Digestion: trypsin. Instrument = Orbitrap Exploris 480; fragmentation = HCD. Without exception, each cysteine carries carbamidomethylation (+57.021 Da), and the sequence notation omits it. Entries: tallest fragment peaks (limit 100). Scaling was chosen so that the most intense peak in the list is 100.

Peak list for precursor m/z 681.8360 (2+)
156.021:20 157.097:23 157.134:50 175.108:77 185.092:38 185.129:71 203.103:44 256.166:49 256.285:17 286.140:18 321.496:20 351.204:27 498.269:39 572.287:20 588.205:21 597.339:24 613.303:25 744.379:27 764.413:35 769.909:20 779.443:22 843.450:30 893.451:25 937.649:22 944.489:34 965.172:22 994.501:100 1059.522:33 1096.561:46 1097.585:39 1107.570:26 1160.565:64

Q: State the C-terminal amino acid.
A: K (lysine).

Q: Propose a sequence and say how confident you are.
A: TTTDTVM[+15.9949]VFGFK
Estimated probability: 99%

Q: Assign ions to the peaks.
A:
ion	m/z
a(2)	175.11
b(2)-H2O	185.09
b(2)	203.10
b(3)-H2O	286.14
y(3)	351.20
y(4)	498.27
y(5)	597.34
y(6)	744.38
y(7)-CH4SO	779.44
y(7)	843.45
y(8)	944.49
y(9)	1059.52
y(10)	1160.57

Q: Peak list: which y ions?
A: y3, y4, y5, y6, y7, y8, y9 and y10.

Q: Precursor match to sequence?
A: +2.7 ppm, based on a calculated m/z of 681.8341.